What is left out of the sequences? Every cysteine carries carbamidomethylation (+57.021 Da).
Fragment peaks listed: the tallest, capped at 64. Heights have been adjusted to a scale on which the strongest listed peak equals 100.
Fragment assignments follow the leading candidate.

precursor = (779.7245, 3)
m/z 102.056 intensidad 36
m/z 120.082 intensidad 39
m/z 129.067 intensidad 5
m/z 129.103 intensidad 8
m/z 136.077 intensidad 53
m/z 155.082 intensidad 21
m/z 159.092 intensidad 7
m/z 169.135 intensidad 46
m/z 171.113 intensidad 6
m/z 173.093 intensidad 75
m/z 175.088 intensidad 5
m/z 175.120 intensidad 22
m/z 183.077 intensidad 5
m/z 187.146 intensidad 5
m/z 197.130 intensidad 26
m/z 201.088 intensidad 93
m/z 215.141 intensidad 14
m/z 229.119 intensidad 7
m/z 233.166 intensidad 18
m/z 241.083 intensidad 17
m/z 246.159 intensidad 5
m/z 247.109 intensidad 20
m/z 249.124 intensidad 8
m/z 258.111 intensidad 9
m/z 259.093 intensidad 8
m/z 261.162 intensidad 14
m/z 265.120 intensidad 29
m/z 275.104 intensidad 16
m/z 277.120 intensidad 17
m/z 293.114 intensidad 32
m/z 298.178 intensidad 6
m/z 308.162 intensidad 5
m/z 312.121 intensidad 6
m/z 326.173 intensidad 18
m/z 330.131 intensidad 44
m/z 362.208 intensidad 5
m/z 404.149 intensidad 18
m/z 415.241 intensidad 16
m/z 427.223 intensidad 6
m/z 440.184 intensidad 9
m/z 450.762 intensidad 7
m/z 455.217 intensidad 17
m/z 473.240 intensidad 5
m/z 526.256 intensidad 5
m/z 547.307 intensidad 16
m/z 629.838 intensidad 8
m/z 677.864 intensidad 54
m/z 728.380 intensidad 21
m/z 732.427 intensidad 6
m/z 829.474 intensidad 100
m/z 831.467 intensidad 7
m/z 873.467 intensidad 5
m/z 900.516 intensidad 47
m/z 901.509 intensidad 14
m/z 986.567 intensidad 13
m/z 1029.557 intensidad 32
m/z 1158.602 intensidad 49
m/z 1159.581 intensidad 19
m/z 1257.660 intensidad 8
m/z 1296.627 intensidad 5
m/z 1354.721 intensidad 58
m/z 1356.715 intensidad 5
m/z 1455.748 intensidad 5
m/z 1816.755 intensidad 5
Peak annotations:
547.307 y5
732.427 y7
829.474 y8
415.241 y8²⁺
900.516 y9
450.762 y9²⁺
1029.557 y10
1158.602 y11
1257.660 y12
1354.721 y13
677.864 y13²⁺
728.380 y14²⁺
201.088 b2
330.131 b3
183.077 b2-H2O
312.121 b3-H2O
173.093 a2
169.135 PV-CO internal
187.146 LT-CO internal
197.130 PV internal
215.141 LT internal
229.119 VE internal
233.166 FL-CO internal
241.083 EE-H2O internal
249.124 EF-CO internal
259.093 EE internal
261.162 FL internal
265.120 EY-CO internal
275.104 EY-H2O internal
277.120 EF internal
293.114 EY internal
298.178 TPV internal
308.162 PVE-H2O internal
326.173 PVE internal
362.208 FLT internal
427.223 TPVE internal
440.184 YEF internal
455.217 PVEE internal
526.256 PVEEA internal
102.056 imm E
120.082 imm F
136.077 imm Y
Match: AEEYEFLTPVEEAPKGMLARG (secure, 99%)
Precursor mass error: +6.8 ppm | Backbone bonds with an ion: 11 of 20 | Measured neutral mass: 2336.152 Da

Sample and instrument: Sample source (organism): Homo sapiens. Conditions of this sample: strain: HUVEC (primary human umbilical vein endothelial cells); material: endothelial cells; treatment: interleukin 1-beta; extract: cytoplasmic fraction; method: Q Exactive, data-dependent acquisition, label-free. The technique used to fragment the peptides was HCD.